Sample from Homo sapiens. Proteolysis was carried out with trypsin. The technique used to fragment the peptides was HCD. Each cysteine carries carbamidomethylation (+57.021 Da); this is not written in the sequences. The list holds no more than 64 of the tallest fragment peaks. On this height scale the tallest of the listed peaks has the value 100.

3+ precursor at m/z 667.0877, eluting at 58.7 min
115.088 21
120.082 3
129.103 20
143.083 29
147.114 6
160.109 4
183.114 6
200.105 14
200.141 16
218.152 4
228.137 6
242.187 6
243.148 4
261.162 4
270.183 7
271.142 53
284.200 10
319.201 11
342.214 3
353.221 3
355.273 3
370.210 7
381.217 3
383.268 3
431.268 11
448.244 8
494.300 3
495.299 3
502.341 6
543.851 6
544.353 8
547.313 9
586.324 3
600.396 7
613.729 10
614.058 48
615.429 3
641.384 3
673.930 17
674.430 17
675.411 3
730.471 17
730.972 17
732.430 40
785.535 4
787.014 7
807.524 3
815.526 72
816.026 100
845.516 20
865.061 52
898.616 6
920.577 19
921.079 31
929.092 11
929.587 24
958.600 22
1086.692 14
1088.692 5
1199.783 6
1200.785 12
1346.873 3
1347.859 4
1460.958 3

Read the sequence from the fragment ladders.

The precursor ion at m/z 667.0877 carries charge 3+, so its neutral mass is 1998.241 Da.

y ions: C-terminus first, starting mass water plus a proton (19.018):
y1 147.114: +128.096 = K
y2 218.152: +71.038 = A
y3 319.201: +101.049 = T
y4 448.244: +129.043 = E
y5 547.313: +99.069 = V
y6 675.411: +128.098 = K
y7 732.430: +57.019 = G
y8 845.516: +113.086 = L/I
y9 958.600: +113.084 = L/I
y10 1086.692: +128.092 = K
y11 1199.783: +113.091 = L/I
From the final y ion to the full peptide (MH+): 799.47 = an unresolved gap

Starting from a proton (1.007), the b series reads from the N-terminus:
b2 143.083: +142.076 = perhaps A + A
b3 271.142: +128.059 = Q
b4 370.210: +99.068 = V

Given the precursor mass, the b ion at 370.210 and the y ion at 1199.783 break bonds that are 430.26 apart: an unresolved gap

Reading, N- to C-terminus: {142.076}QV{430.26}LKLLGKVETAK (unresolved stretches are given as masses). Leu and Ile weigh the same, so both are written L.

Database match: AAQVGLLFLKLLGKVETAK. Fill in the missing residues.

- AA: calculated 142.074, observed 142.076
- GLLF: calculated 430.258, observed 430.26
Peptide mass: 1998.224 Da (calculated).

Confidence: 0.99
Peak annotations:
816.026: y_15++ isotope
815.526: y_15++
271.142: b_3
865.061: y_16++
732.430: y_7
921.079: y_17-NH3++ isotope
143.083: b_2
958.600: y_9
115.088: a_2
129.103: y_1-H2O
845.516: y_8
920.577: y_17-NH3++
674.430: y_12++ isotope
730.972: y_13++ isotope
673.930: y_12++
730.471: y_13++
200.141: y_2-H2O
1086.692: y_10
200.105: int. AQ
319.201: y_3
929.092: y_17++
431.268: int. GLLF
284.200: int. GLL
547.313: y_5
448.244: y_4
544.353: y_10++ isotope
270.183: int. VGL
600.396: y_11++
370.210: b_4
787.014: y_14++
242.187: int. LK
543.851: y_10++
147.114: y_1
502.341: int. LFLK
228.137: int. QV
1199.783: y_11
243.148: a_3
218.152: y_2
261.162: int. LF
383.268: int. VGLL
120.082: F immonium
342.214: a_4
355.273: int. LKL
675.411: y_6